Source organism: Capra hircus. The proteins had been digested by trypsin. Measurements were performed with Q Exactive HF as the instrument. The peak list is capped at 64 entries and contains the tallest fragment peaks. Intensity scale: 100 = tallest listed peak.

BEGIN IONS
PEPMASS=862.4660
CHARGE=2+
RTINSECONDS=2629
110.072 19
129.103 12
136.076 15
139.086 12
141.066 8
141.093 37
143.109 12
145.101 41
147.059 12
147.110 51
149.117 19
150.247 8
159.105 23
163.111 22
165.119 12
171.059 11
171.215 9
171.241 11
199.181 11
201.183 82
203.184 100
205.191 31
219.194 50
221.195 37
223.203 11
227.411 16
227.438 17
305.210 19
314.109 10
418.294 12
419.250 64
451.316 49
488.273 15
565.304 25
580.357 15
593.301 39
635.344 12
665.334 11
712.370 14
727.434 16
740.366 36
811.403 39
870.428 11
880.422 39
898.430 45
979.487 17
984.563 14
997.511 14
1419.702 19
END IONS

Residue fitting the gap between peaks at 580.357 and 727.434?
Peak-to-peak difference 147.077; matches phenylalanine (F), residue mass 147.068.

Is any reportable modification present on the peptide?
Yes, it has an iTRAQ 8-plex tag on the N-terminus, propionamide on C2 and an iTRAQ 8-plex tag on K9.

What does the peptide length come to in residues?
The peptide is 9 residues long.

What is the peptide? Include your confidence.
  [iTRAQ8plex]-NC[Propionamide]FASVFEK[iTRAQ8plex], 0.90

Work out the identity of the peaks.
305.210 whole tag
419.250 b1
451.316 y1
565.304 a2
580.357 y2
593.301 b2
712.370 a3
727.434 y3
740.366 b3
811.403 b4
880.422 b5-H2O
898.430 b5
979.487 b6-H2O
984.563 y6
997.511 b6